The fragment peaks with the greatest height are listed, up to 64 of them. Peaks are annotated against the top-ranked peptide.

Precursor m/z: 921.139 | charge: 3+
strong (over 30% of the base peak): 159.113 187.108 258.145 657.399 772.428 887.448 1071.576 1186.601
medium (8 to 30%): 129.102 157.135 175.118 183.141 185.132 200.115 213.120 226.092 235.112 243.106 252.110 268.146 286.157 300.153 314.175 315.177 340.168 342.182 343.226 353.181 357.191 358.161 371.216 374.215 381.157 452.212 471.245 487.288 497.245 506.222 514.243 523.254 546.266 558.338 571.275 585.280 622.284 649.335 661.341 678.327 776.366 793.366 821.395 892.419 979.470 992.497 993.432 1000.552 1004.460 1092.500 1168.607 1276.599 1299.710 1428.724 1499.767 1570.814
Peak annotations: 159.113 = a(2) | 175.118 = y(1) | 187.108 = b(2) | 243.106 = int. NQ | 252.110 = int. NH | 258.145 = b(3) | 286.157 = y(2)-NH3 | 300.153 = int. VAE | 357.191 = y(3)-NH3 | 358.161 = int. ELD | 374.215 = y(3) | 558.338 = y(5) | 657.399 = y(6) | 772.428 = y(7) | 887.448 = y(8) | 1000.552 = y(9) | 1071.576 = y(10) | 1168.607 = y(11)-H2O | 1186.601 = y(11) | 1299.710 = y(12) | 1428.724 = y(13) | 1499.767 = y(14)
Rank 1: SVAIVNQAENHVAELDALDDVALAQR
Confidence: low
Other contenders: SVAIVNQVENHAAELDALDDVALAQR [low]
More than one peptide fits the precursor and some of the fragments.

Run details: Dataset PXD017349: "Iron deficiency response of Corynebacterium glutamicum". The analysed material came from Corynebacterium glutamicum ATCC 13032. Cells disrupted by bead beating; soluble proteins digested in solution with trypsin; ultrafiltered through a 10 kDa filter; nanoLC-MS/MS shotgun (DDA) and SWATH-MS on a TripleTOF 6600. Recorded for this sample: strain: ATCC 13032; genotype: wild type; material: cells; medium: glucose minimal medium; time: late exponential phase; treatment: regular iron; dose: 36 µM iron. Proteins were cut into peptides with trypsin. Note that the instrument was TripleTOF 6600.